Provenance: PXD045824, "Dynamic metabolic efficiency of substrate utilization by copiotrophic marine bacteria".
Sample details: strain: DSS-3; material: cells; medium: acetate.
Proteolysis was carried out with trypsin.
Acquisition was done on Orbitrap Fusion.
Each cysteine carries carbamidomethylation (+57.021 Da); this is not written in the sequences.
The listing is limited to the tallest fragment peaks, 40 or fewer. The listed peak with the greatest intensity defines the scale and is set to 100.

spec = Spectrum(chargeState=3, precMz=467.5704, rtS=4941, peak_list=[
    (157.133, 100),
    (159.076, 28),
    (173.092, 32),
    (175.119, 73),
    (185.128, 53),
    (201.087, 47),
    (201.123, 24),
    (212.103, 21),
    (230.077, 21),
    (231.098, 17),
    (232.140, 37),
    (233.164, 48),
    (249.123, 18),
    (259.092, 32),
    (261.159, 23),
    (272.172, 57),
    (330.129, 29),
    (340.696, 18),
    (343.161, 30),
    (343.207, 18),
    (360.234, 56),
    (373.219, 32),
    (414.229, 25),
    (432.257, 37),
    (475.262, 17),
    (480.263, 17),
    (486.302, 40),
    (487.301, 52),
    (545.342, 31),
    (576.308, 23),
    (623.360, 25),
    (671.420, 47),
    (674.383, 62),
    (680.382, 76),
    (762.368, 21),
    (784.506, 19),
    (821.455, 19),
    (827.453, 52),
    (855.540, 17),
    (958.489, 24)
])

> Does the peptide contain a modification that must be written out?
Modifications to report: none.

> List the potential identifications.
LAEEMFGHLTPR
ID confidence: secure

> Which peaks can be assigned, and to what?
- a2, 157.133
- AE-CO internal, 173.092
- y1, 175.119
- b2, 185.128
- AE internal, 201.087
- EE-CO internal, 231.098
- EE internal, 259.092
- y2, 272.172
- AEE internal, 330.129
- y6²⁺, 340.696
- y3, 373.219
- y7²⁺, 414.229
- y4, 486.302
- y5, 623.360
- y6, 680.382
- y7, 827.453
- y8, 958.489
Probably mixed in: SALSGMAIALPSKR, 3+, precursor 467.93. Ions: b2 159.076, y4 487.301, y6 671.420, y7 784.506, y8 855.540